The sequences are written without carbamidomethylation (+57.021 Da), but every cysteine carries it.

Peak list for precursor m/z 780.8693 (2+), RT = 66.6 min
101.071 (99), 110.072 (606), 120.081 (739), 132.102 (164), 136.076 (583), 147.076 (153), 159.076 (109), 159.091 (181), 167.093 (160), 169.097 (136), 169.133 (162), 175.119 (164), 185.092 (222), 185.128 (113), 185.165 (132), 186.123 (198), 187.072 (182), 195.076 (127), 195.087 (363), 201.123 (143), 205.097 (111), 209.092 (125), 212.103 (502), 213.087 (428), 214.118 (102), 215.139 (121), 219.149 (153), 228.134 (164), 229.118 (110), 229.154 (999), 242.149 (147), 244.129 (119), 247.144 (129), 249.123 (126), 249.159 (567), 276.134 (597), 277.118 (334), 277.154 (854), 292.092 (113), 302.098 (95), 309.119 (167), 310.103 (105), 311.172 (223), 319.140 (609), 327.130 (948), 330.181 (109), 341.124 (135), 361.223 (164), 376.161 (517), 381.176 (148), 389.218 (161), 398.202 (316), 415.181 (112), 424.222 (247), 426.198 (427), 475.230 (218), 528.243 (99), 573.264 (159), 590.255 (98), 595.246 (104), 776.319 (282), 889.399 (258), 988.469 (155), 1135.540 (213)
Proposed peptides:
* DPNVFVLGEDVGHY | very strong, 99%
Modifications: none
Error: -1.0 ppm
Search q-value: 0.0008
Cleavage: one end was not made by the enzyme
Assignments: 327.130 = b3+; 120.081 = Imm-F; 319.140 = y2+; 110.072 = Imm-H; 136.076 = Imm-Y; 376.161 = y3+; 212.103 = PN internal; 213.087 = b2+; 426.198 = b4+; 195.087 = GH internal; 398.202 = a4+; 776.319 = y7+; 889.399 = y8+; 311.172 = PNV internal; 185.092 = a2+; 475.230 = y4+; 1135.540 = y10+; 186.123 = NV-CO internal; 187.072 = GE internal; 309.119 = b3-H2O+; 167.093 = GH-CO internal; 573.264 = b5+; 988.469 = y9+; 219.149 = VF-CO internal; 247.144 = VF internal; 195.076 = b2-H2O+; 415.181 = LGED internal; 159.076 = GE-CO internal; 310.103 = b3-NH3+; 214.118 = NV internal; 590.255 = y5+; 302.098 = GED internal

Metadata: This one is from Synechococcus elongatus PCC 7942 = FACHB-805. Digestion of the proteins employed trypsin. Which instrument? Q Exactive.